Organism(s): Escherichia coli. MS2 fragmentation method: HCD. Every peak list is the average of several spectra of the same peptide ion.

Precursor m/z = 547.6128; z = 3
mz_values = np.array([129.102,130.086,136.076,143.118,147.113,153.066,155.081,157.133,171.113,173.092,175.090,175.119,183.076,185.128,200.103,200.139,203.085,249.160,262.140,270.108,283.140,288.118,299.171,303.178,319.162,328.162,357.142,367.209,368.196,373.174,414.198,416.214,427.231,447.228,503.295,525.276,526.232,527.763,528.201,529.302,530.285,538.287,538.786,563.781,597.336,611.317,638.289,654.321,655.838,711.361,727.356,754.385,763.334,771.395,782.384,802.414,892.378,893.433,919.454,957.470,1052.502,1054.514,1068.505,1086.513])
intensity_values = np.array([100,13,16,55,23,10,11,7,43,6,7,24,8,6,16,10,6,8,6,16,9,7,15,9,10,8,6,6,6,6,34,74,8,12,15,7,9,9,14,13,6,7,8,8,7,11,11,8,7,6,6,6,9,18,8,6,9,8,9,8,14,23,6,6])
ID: VAQGAK(+31.99)PGEGGQLPGDK (confident)
Chemical formula: C68H113N21O26
Organism: Escherichia coli
Residues the ladder does not order: V1-A2, G4-A5, G8-E9, G10-Q12
Peak assignments: {"y1-H2O": 129.102, "y1-NH3": 130.086, "a2": 143.118, "y1": 147.113, "b2": 171.113, "y2": 262.140, "int PGD": 270.108, "b3": 299.171, "y3": 319.162, "int AQGA": 328.162, "y4": 416.214, "b5": 427.231, "int PGEGGQ": 526.232, "y11++": 527.763, "y5": 529.302, "y15-NH3++": 727.356, "y8": 771.395, "y10": 957.470, "y11": 1054.514}